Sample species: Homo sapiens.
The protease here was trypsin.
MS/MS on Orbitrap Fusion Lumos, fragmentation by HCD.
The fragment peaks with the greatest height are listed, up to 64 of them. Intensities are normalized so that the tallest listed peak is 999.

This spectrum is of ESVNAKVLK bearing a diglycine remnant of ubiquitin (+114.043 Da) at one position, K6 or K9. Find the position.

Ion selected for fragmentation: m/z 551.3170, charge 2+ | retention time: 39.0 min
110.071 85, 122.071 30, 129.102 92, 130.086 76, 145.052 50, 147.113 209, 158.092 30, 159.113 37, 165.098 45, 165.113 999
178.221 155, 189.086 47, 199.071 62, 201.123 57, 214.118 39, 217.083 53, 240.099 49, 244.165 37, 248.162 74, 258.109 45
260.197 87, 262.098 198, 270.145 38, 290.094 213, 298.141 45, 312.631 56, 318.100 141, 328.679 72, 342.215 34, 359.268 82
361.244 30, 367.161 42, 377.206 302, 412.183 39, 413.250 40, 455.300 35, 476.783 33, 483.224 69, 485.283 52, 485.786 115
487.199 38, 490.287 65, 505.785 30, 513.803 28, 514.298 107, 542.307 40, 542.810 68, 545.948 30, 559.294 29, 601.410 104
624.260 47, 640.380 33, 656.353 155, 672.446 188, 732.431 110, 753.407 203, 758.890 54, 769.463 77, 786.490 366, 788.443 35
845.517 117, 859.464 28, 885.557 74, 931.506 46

Judged by y1 at 147.113, y2 at 260.197 and y3 at 359.268, the fit is to K6 and not to K9. The residue carrying it is K6: ESVNAK[GG]VLK.

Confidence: confident
Fragment annotation: y1 147.113 | y2 260.197 | y3 359.268 | y4 601.410 | y5 672.446 | y6 786.490 | y7 885.557 | b2 217.083 | y1-18 129.102 | y1-17 130.086 | y6-17 769.463 | b2-18 199.071 | b3-18 298.141 | b4-18 412.183 | b5-18 483.224 | a2 189.086 | precursor-18^2+ 542.307 | precursor-17^2+ 542.810 | internal AK[GG]V 413.250 | internal K[GG]VL 455.300